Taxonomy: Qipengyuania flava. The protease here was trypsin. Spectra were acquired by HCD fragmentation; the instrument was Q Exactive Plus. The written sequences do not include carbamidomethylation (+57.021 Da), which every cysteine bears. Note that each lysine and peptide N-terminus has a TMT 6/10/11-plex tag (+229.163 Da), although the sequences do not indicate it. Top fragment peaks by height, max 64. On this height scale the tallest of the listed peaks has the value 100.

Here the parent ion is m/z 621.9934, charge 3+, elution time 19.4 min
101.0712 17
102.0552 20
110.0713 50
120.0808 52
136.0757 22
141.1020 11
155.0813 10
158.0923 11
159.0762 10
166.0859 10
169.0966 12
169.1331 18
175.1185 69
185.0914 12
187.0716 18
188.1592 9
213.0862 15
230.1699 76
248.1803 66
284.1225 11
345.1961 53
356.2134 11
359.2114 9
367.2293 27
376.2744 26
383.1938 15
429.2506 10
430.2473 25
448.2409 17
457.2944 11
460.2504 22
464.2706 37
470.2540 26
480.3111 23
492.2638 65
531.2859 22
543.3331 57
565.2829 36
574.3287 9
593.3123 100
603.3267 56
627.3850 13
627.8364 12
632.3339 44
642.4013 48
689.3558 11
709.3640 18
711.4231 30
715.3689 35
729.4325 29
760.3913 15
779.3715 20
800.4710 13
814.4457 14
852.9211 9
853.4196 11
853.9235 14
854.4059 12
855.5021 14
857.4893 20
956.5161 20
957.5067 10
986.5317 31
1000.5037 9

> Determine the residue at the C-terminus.
Arginine (R).

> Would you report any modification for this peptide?
Yes, it bears oxidation on M10.

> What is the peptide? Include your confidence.
EALVSAGEVM[+15.9949]TAAVDR
Chance of being right: 99%
Alternatives: none

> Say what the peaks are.
mz,ion
175.1185,y1
460.2504,y4
531.2859,y5
632.3339,y6
779.3715,y7
359.2114,b1
430.2473,b2
543.3331,b3
642.4013,b4
729.4325,b5
800.4710,b6
857.4893,b7
986.5317,b8
158.0923,y1-NH3
715.3689,y7-CH4SO
1000.5037,y10-CH4SO
711.4231,b5-H2O
102.0552,imm. E
230.1699,intact tag

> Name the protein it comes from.
1-deoxy-D-xylulose 5-phosphate reductoisomerase (dxr, A0A3T1CI26), residues 124 to 139.

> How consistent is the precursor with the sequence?
-1.4 ppm, based on a calculated m/z of 621.9943.